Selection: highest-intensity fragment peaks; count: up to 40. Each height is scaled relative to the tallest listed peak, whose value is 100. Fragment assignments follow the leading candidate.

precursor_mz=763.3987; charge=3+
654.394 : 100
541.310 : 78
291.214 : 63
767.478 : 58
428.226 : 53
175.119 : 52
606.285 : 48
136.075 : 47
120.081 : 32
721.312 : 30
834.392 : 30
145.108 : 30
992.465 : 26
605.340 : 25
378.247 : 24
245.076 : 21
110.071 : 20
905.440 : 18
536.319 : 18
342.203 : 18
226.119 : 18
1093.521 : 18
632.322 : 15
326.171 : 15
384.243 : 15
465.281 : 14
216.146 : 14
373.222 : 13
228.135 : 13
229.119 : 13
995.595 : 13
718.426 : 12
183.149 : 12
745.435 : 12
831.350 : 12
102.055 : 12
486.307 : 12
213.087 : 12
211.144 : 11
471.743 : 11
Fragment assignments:
* 175.119 = y1
* 606.285 = y5
* 721.312 = y6
* 834.392 = y7
* 905.440 = y8
* 992.465 = y9
* 1093.521 = y10
* 216.146 = b1
* 428.226 = b3
* 541.310 = b4
* 654.394 = b5
* 767.478 = b6
* 995.595 = b8
* 213.087 = int PD
* 229.119 = int DI
* 245.076 = int DE
* 326.171 = int PDI
* 342.203 = int DII
* 102.055 = E immonium
* 145.108 = cleaved tag
Sequence: [iTRAQ4plex]-APDIILLDEATSALDTSNER
Certainty: firm
Could also be: none in contention
PTMs: an iTRAQ 4-plex tag on the N-terminus; Precursor error: +3.4 ppm; Intensity explained: 62%; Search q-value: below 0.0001; Protein match: ATP-binding cassette sub-family B member 6 (Abcb6, Q9DC29); Location: 744-763; Protein's organism: Mus musculus; Neutral mass: 2287.174 Da; Residues the ladder does not order: P2-D3, L7-D8, E9-A10, T16-E19

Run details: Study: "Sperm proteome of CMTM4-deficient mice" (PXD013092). Source species: Mus musculus. Sample conditions: material: sperm; itraq mix: Cmtm4 knockout and wild type. Protease: trypsin. The data come from Q Exactive.